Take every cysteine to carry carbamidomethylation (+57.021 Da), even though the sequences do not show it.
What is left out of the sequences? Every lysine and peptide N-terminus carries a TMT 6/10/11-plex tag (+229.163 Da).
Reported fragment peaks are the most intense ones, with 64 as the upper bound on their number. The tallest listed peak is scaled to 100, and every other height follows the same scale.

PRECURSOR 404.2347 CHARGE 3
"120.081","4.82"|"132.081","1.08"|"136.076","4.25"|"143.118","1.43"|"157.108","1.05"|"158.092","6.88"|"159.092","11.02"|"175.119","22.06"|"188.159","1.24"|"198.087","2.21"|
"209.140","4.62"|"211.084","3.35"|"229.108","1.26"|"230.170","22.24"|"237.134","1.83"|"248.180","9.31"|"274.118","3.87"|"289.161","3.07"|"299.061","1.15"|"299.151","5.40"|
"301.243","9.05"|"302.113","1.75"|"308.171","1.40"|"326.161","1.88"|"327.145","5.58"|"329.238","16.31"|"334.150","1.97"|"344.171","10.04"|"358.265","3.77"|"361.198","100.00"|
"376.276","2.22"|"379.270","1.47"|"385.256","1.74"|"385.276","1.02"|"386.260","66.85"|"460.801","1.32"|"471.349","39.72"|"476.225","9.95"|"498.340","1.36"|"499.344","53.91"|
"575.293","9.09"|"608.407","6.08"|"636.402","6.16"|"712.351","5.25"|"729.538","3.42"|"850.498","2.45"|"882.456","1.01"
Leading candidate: VGLHVDWR
Confidence: 0.99
Modifications: only the fixed ones; Bond coverage: 7 of 7; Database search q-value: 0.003
Peak identities: 361.198: y2, 386.260: b2, 499.344: b3, 471.349: a3, 230.170: whole tag, 175.119: y1, 329.238: b1, 159.092: imm W, 344.171: y2-17, 476.225: y3, 575.293: y4, 301.243: a1, 158.092: y1-17, 636.402: b4, 608.407: a4, 712.351: y5, 209.140: internal HV-28, 274.118: internal DW-28, 358.265: a2, 850.498: b6, 237.134: internal HV, 302.113: internal DW, 308.171: internal GLH, 157.108: y1-18, 882.456: y7

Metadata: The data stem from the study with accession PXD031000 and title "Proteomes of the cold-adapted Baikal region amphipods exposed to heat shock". Sample details: organism: Eulimnogammarus cyaneus; material: whole body; mixed conditions: heat shock (24.6 °C, 24 h), control 6 °C before and after exposition, pooled reference. The proteins had been digested by trypsin. For these measurements the instrument was Q Exactive. Fragment peaks have been charge-reduced to 1+ wherever their charge could be determined.